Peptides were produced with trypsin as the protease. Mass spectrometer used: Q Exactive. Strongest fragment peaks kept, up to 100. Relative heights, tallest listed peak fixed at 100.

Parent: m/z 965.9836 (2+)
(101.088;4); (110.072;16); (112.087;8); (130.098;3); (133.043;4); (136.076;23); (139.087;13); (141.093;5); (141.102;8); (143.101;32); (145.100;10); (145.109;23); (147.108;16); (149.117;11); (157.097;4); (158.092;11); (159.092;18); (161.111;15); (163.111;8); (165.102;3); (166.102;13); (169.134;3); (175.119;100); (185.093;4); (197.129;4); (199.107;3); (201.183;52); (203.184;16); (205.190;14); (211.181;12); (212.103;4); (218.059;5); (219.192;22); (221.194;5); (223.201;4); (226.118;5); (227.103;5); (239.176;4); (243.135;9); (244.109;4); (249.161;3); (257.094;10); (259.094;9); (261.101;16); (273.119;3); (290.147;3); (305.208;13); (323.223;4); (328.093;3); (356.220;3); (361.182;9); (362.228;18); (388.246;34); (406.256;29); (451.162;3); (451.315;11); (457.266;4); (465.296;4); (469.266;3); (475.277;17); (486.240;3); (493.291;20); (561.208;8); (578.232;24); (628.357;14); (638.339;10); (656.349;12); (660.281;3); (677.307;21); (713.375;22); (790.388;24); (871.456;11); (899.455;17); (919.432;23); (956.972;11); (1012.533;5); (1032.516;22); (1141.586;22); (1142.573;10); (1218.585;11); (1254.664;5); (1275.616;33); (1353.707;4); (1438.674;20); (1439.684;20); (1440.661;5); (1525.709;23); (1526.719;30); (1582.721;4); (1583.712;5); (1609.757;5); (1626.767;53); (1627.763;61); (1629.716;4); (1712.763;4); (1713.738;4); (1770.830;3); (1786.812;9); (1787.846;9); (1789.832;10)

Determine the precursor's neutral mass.
(m/z − 1.00728) × 2 = 1929.953 Da.

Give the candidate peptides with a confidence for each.
(+304.21)-TSYGWIEIVGC(+57.02)ADR
Posterior probability: 0.99
Could also be: none in contention

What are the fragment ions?
175.119: y1 | 1275.616: y11 | 1526.719: y13 M+1 | 406.256: b1 | 578.232: y5 | 790.388: y7 | 919.432: y8 | 136.076: immonium Y | 1525.709: y13 | 1141.586: b7 | 713.375: b4 | 1032.516: y9 | 677.307: y6 | 493.291: b2 | 1439.684: y12 M+1 | 1438.674: y12 | 159.092: immonium W | 475.277: b2-H2O | 899.455: b5 | 628.357: a3 | 656.349: b3 | 1218.585: y10 | 871.456: a5 | 956.972: p-H2O++ | 158.092: y1-NH3 | 638.339: b3-H2O | 243.135: int(IE) | 361.182: y3 | 561.208: y5-NH3 | 112.087: immonium R-NH3 | 1254.664: b8 | 218.059: int(GC(+57.02)) | 1012.533: b6 | 157.097: int(VG) | 133.043: immonium C(cam) | 465.296: a2 | 244.109: int(GW) | 660.281: y6-NH3 | 273.119: y2-NH3 | 356.220: int(IEI) | 290.147: y2